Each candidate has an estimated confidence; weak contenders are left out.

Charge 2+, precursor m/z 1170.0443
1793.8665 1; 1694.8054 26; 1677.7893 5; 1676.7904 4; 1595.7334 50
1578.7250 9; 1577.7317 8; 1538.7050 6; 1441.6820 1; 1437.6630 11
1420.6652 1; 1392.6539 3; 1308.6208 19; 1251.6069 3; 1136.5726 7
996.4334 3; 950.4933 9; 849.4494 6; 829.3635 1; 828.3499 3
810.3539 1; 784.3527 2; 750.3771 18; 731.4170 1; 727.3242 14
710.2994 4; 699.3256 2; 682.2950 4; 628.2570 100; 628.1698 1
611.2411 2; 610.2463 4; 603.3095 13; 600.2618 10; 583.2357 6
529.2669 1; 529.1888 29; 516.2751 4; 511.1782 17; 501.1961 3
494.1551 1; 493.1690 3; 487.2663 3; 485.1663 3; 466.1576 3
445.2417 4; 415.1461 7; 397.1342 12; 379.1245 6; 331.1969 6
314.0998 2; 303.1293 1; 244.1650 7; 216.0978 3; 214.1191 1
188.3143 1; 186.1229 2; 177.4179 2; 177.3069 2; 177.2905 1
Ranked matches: {"QDSTNVVGTEGDWTVFSANSPK": 0.99}
Molecular formula: C100H151N27O38
Theoretical neutral mass: 2338.0713 Da
Error: +1.2 ppm
Protein: Invasion associated locus B family protein (Pden_2504, A1B4Z7)
Protein positions: 26-47
Taxon: Paracoccus denitrificans
Specificity: one end was not made by the enzyme
Order not fixed by the main ion series: Q1-N5, P21-K22
Identified fragments: 186.1229 NV-CO internal, 214.1191 NV internal, 216.0978 a_2+, 244.1650 y_2+, 303.1293 a_3+, 314.0998 b_3-NH3+, 331.1969 y_3+, 415.1461 b_4-NH3+, 445.2417 y_4+, 516.2751 y_5+, 529.1888 b_5-NH3+, 603.3095 y_6+, 628.2570 b_6-NH3+, 727.3242 b_7-NH3+, 750.3771 y_7+, 784.3527 b_8-NH3+, 849.4494 y_8+, 950.4933 y_9+, 1136.5726 y_10+, 1251.6069 y_11+, 1308.6208 y_12+, 1437.6630 y_13+, 1538.7050 y_14+, 1577.7317 y_15-H2O+, 1578.7250 y_15-H2O+ 13C, 1595.7334 y_15+, 1676.7904 y_16-H2O+, 1677.7893 y_16-NH3+, 1694.8054 y_16+, 1793.8665 y_17+

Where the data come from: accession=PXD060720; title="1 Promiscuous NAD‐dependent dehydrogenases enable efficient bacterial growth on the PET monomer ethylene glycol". The origin of the sample is Paracoccus denitrificans SD1. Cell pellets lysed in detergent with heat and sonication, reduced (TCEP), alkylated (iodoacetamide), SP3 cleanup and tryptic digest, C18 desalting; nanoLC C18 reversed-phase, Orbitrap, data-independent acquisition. Recorded for this sample: material: cells. Protease used: trypsin. MS/MS on Orbitrap Exploris 480, fragmentation by HCD.